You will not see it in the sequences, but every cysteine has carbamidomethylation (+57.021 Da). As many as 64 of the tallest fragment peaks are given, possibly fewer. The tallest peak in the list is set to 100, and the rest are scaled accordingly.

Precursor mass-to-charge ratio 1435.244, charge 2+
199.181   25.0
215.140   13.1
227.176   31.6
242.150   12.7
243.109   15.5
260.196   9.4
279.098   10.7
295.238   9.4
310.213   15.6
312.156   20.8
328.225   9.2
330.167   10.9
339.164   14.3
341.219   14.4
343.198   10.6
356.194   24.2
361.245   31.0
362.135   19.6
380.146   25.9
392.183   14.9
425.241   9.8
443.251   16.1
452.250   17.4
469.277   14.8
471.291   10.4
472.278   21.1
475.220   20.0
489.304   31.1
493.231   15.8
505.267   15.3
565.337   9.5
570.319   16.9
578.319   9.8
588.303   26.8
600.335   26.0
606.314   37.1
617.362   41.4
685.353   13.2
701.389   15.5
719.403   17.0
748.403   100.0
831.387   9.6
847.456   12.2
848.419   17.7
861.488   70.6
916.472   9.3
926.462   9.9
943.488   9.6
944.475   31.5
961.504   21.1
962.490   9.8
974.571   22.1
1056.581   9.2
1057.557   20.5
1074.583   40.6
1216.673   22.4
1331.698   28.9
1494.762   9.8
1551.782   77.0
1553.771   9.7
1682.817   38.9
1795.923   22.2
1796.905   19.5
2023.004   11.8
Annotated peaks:
  260.196 y2
  361.245 y3
  489.304 y4
  617.362 y5
  748.403 y6
  861.488 y7
  974.571 y8
  1216.673 y10
  1331.698 y11
  1494.762 y12
  1551.782 y13
  1682.817 y14
  1795.923 y15
  227.176 b2
  505.267 b4
  606.314 b5
  719.403 b6
  847.456 b7
  961.504 b8
  1074.583 b9
  471.291 y4-H2O
  472.278 y4-NH3
  600.335 y5-NH3
  588.303 b5-H2O
  701.389 b6-H2O
  943.488 b8-H2O
  944.475 b8-NH3
  1056.581 b9-H2O
  1057.557 b9-NH3
  199.181 a2
  578.319 a5
  215.140 internal TL
  242.150 internal LQ
  243.109 internal QN
  279.098 internal YD
  312.156 internal DTL-H2O
  330.167 internal DTL
  341.219 internal NIL
  343.198 internal TLQ
  356.194 internal LQN
  362.135 internal YDT-H2O
  380.146 internal YDT
  392.183 internal LYD
  469.277 internal LQNI
  493.231 internal LYDT
Sequence: LLYDTLQNILMGYDNQIIMQQTLK [confident, 99%]
Modifications: none; Theoretical neutral mass: 2868.4765 Da; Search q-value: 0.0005; From protein: Biotin carboxylase (SMACR_09567, A0A8S8ZG96); Location: 796-819; Measured neutral mass: 2868.473 Da

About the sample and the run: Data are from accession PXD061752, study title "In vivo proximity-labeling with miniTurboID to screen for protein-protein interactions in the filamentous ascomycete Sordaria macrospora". Sample organism: Sordaria macrospora. Experimental condition: material: mycelium, biotin affinity-enriched proteins; medium: Biomalt maize medium. Protease: trypsin. Instrument: Q Exactive HF. The peak lists were processed by MaxQuant, which moves fragments of known charge to their 1+ m/z.